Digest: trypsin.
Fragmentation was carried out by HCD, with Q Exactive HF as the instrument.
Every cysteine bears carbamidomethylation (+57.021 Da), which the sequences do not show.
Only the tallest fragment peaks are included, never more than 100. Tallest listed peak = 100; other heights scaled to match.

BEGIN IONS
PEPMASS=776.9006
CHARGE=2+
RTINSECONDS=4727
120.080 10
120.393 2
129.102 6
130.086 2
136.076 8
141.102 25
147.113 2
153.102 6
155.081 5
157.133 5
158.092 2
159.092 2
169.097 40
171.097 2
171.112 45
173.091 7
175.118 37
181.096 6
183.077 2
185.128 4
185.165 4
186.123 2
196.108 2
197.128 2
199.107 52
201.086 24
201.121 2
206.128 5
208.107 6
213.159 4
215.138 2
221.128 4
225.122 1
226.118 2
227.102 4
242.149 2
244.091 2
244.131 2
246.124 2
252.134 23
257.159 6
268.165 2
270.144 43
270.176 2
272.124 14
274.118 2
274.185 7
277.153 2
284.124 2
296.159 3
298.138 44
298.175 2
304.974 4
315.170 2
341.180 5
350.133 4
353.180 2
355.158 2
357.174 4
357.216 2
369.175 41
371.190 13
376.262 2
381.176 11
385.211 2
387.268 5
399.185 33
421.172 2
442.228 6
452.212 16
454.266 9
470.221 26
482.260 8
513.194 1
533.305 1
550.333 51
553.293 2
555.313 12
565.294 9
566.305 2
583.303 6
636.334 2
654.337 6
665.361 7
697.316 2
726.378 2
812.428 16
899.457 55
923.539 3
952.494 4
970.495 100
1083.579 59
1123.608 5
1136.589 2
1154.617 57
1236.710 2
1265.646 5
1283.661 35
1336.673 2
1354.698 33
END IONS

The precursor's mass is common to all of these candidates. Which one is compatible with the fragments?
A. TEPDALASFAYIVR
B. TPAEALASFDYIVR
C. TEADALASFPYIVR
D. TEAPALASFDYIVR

Candidate B: TPAEALASFDYIVR.

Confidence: 0.99
Peaks accounted for:
175.118  y1+
274.185  y2+
387.268  y3+
550.333  y4+
665.361  y5+
812.428  y6+
899.457  y7+
970.495  y8+
1083.579  y9+
1154.617  y10+
1283.661  y11+
1354.698  y12+
726.378  y13++
199.107  b2+
270.144  b3+
399.185  b4+
470.221  b5+
583.303  b6+
654.337  b7+
158.092  y1-NH3+
257.159  y2-NH3+
533.305  y4-NH3+
952.494  y8-H2O+
1265.646  y11-H2O+
1336.673  y12-H2O+
181.096  b2-H2O+
252.134  b3-H2O+
381.176  b4-H2O+
452.212  b5-H2O+
565.294  b6-H2O+
636.334  b7-H2O+
171.112  a2+
242.149  a3+
371.190  a4+
442.228  a5+
555.313  a6+
141.102  int(PA-CO)
157.133  int(AL-CO)
169.097  int(PA)
173.091  int(AE-CO)
183.077  int(AE-H2O)
185.128  int(AL)
185.165  int(IV-CO)
201.086  int(AE)
213.159  int(IV)
272.124  int(AEA)
277.153  int(YI)
298.138  int(PAE)
350.133  int(SFD)
369.175  int(PAEA)
421.172  int(ASFD)
482.260  int(PAEAL)
513.194  int(SFDY)
553.293  int(PAEALA)
120.080  immonium F
136.076  immonium Y